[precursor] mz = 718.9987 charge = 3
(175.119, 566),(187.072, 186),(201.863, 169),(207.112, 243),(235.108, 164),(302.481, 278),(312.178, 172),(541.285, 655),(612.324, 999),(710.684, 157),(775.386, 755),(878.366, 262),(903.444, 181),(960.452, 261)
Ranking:
1. EGDPDRPELGEGGAYATQHR | probable, 90%
Chemical formula: C89H135N29O34
Mass error: +0.8 ppm
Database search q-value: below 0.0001
Observed mass: 2153.974 Da
Residues the ladder does not order: E1-G2, D3-G12, G13-A14, T17-Q18
Labelled peaks: y(5) = 612.324, y(6) = 775.386, y(4) = 541.285, y(1) = 175.119, b(8)-H2O = 878.366, internal-AY-CO = 207.112, b(2) = 187.072, y(8) = 903.444, y(2) = 312.178, internal-AY = 235.108

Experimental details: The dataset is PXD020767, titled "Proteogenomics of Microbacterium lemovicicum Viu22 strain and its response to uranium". The material is from Microbacterium sp. LEw-1055. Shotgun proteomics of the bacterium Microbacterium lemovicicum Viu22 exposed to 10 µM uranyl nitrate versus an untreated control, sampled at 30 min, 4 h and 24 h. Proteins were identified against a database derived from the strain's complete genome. For digestion, trypsin was used. For these measurements the instrument was Q Exactive HF.